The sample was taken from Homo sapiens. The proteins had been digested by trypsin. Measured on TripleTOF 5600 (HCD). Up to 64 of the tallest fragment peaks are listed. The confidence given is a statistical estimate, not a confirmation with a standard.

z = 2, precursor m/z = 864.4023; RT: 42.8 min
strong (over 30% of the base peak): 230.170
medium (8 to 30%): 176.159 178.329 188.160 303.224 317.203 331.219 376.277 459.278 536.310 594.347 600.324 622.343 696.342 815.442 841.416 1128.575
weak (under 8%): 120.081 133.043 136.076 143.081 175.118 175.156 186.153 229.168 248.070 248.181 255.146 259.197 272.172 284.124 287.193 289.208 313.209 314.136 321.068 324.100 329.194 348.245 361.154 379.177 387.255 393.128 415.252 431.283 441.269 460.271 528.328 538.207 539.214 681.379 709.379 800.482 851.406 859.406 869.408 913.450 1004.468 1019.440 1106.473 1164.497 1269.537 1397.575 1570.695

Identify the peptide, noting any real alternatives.
(tmt)-TQYSC(cam)YC(cam)C(cam)K(tmt) 0.99

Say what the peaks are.
133.043 [imm(C(cam))], 136.076 [imm(Y)], 230.170 [intact tag], 303.224 [a1], 331.219 [b1], 376.277 [y1], 431.283 [a2], 441.269 [b2-18], 459.278 [b2], 536.310 [y2], 594.347 [a3], 622.343 [b3], 681.379 [a4], 696.342 [y3], 709.379 [b4], 841.416 [a5], 851.406 [b5-18], 859.406 [y4], 869.408 [b5], 1019.440 [y5], 1106.473 [y6], 1269.537 [y7], 1397.575 [y8]

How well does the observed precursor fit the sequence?
Expected m/z 864.4014; deviation +1.0 ppm.